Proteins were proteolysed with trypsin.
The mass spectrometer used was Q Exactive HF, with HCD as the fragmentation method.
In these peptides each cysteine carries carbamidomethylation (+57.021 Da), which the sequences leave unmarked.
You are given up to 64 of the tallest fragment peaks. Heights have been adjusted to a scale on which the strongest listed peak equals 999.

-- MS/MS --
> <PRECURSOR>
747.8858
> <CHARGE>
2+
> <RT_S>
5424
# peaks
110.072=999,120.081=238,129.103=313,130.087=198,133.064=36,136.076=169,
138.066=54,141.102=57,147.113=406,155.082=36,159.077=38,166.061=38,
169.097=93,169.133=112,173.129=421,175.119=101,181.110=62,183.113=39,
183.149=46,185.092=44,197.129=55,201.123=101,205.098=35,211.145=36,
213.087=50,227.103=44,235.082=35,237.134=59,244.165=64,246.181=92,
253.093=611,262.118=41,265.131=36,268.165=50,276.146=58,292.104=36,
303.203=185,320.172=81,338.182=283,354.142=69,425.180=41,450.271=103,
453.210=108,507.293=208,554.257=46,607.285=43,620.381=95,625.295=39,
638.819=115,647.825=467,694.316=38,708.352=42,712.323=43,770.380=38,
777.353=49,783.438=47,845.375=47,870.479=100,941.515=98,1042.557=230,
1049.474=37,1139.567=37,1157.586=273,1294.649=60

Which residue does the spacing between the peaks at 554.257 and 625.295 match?
The step is 71.038; alanine (A) has residue mass 71.037 and matches it.

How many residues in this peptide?
14 residues long.

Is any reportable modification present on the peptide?
Modifications to report: none.

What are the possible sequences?
* TVHDTASYLGFGVK (99%)

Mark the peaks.
y1 (147.113), y2 (246.181), y3 (303.203), y4 (450.271), y5 (507.293), y6 (620.381), y7 (783.438), y8 (870.479), y9 (941.515), y10 (1042.557), y11 (1157.586), y12 (1294.649), y12++ (647.825), b2 (201.123), b3 (338.182), b4 (453.210), b5 (554.257), b6 (625.295), b7 (712.323), y1-H2O (129.103), y1-NH3 (130.087), y11-H2O (1139.567), y12-H2O++ (638.819), b2-H2O (183.113), b3-H2O (320.172), b6-H2O (607.285), b7-H2O (694.316), a2 (173.129), int. AS (159.077), int. GF (205.098), int. VH (237.134), int. HD (253.093), int. GFG (262.118), int. HDT (354.142), int. HDTA (425.180), H immonium (110.072), F immonium (120.081), Y immonium (136.076)

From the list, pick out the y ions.
y1, y2, y3, y4, y5, y6, y7, y8, y9, y10, y11 and y12.

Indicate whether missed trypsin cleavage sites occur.
Missed cleavages: none.

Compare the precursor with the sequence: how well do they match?
The theoretical m/z is 747.8830, which gives an error of +3.7 ppm.